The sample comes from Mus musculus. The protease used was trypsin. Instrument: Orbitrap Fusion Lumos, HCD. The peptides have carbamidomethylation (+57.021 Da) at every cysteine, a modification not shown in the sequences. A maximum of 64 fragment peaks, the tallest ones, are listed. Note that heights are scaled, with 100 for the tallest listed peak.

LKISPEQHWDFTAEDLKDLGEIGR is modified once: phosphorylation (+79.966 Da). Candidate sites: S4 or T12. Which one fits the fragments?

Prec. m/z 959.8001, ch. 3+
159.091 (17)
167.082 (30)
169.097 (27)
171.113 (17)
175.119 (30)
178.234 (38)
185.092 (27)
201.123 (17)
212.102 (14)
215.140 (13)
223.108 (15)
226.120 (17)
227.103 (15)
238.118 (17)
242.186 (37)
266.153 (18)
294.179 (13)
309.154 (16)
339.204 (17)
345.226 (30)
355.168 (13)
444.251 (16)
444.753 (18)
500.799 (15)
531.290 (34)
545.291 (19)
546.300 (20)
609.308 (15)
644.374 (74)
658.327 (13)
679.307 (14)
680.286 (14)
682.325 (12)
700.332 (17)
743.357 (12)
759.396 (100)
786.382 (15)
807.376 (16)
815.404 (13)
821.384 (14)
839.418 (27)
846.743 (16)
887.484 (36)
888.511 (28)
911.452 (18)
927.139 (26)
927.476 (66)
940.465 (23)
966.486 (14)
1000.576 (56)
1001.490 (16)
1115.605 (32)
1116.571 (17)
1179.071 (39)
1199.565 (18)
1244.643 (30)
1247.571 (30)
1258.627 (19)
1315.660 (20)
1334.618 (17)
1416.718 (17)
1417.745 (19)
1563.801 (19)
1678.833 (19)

Looking at b9 at 1199.565, y14 at 1563.801 and y15 at 1678.833, the match is with S4, not with T12. S4 bears the modification, and the peptide is LKIS[Phospho]PEQHWDFTAEDLKDLGEIGR.

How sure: 99%
Interpreted peaks: 759.396 -> y7, 644.374 -> y6, 927.476 -> parent-H3PO4+++ isotope, 1000.576 -> y9, 242.186 -> b2, 887.484 -> y8, 531.290 -> y5, 1115.605 -> y10, 1244.643 -> y11, 175.119 -> y1, 345.226 -> y3, 927.139 -> parent-H3PO4+++, 1315.660 -> y12, 1678.833 -> y15, 1563.801 -> y14, 1199.565 -> b9, 266.153 -> y5++, 1416.718 -> y13, 159.091 -> imm. W, 171.113 -> internal LG, 1001.490 -> y17++, 444.251 -> y8++, 500.799 -> y9++, 227.103 -> internal PE